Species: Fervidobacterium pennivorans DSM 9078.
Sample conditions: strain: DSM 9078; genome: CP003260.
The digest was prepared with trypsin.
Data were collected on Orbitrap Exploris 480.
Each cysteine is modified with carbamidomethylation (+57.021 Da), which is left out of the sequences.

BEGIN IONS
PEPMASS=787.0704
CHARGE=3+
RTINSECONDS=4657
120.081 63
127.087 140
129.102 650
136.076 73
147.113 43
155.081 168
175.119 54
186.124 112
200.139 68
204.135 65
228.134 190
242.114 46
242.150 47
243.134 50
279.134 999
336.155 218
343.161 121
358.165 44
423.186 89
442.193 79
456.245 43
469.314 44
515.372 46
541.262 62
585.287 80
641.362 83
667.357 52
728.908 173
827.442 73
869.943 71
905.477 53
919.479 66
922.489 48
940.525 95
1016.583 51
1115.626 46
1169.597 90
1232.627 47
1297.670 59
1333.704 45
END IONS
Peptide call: KINIGDWINDKPSEQVVSGPY, 99%
Precursor mass error: +1.6 ppm
Matched intensity: 61%
Bond coverage: 10 of 20
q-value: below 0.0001
Species: Fervidobacterium pennivorans
Termini: one end was not made by the enzyme
Stretches of unproven order: K1-I4, G5-D6, N9-D10, K11-Q15, P20-Y21
Interpreted peaks: int(GP-CO) at 127.087 | immonium Y at 136.076 | int(GP) at 155.081 | int(IN-CO) at 200.139 | int(IN) at 228.134 | int(SGP) at 242.114 | y2 at 279.134 | y3 at 336.155 | int(IND) at 343.161 | y4 at 423.186 | int(PSEQ) at 442.193 | int(EQVV) at 456.245 | b4 at 469.314 | int(PSEQV) at 541.262 | b6 at 641.362 | b7 at 827.442 | b15^2+ at 869.943 | b16^2+ at 919.479 | b8 at 940.525 | b10 at 1169.597